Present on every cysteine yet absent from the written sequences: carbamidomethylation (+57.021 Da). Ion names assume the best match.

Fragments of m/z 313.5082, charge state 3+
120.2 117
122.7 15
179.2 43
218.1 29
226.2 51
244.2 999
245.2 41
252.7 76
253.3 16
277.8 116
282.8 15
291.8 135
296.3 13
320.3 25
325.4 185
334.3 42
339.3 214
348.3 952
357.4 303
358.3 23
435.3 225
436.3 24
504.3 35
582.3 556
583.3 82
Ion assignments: 244.2 = y2, 348.3 = b5^2, 582.3 = b4, 357.4 = y3, 435.3 = b3, 339.3 = y3-H2O or b5-H2O^2, 291.8 = b4^2, 120.2 = Imm-F, 583.3 = b4 isotope, 252.7 = y4^2, 226.2 = y2-H2O, 179.2 = y3^2, 504.3 = y4, 218.1 = b3^2, 320.3 = b2, 436.3 = b3 isotope, 358.3 = y3 isotope
Assignment: RYDFLPK [0.99]
Calculated mass: 937.5022 Da
Mass error: +0.7 ppm
Bonds covered: 4 of 6

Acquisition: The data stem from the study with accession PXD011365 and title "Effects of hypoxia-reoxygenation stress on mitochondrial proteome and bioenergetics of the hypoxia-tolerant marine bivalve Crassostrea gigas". The origin of the sample is Magallana gigas. Sample details: material: gill mitochondria; extract: phosphoprotein-enriched mitochondrial proteins. Proteolysis was carried out with trypsin. Expect fragment mass errors of up to 0.5 m/z.